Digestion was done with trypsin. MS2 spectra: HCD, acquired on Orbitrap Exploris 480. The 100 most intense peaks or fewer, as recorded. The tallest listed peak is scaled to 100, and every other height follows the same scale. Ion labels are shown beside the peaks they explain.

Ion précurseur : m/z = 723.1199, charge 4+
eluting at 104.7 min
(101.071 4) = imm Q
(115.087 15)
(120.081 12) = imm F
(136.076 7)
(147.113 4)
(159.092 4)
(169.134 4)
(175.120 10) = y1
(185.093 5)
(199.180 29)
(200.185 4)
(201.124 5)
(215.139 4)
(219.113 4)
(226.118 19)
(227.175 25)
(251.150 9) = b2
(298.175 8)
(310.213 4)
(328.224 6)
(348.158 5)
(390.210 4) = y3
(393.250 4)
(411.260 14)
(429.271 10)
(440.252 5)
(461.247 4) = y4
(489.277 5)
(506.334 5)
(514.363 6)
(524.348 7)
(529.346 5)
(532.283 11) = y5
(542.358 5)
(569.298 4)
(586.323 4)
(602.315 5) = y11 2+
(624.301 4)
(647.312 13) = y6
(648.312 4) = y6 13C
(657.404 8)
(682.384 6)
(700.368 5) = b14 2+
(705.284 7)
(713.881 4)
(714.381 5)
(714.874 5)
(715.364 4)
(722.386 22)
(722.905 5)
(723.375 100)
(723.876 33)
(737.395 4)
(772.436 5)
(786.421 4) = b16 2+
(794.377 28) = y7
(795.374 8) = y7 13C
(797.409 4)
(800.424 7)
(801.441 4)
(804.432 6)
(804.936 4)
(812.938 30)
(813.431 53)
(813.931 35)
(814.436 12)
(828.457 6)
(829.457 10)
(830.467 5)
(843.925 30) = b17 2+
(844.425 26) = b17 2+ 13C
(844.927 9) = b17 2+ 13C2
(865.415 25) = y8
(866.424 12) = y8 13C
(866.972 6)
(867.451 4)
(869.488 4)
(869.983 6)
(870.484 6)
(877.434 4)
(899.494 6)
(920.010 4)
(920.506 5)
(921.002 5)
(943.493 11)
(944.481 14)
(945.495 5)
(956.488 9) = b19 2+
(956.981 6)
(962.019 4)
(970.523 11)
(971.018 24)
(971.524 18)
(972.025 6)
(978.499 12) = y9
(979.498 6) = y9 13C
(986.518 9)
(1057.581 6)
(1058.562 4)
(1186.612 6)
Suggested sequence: LHLDSGVVLHAAGEATDPQLAFDAASQR
Match confidence: 0.90
Competing matches: none in contention
Mods: none
Elemental formula: C125H197N37O42
Matched intensity: 24%
Cleavages seen: 12 of 27
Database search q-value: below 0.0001
Neutral mass: 2888.450 Da
Order taken from the database: L1-H2, L3-E14, A15-T16, P18-Q19, S26-Q27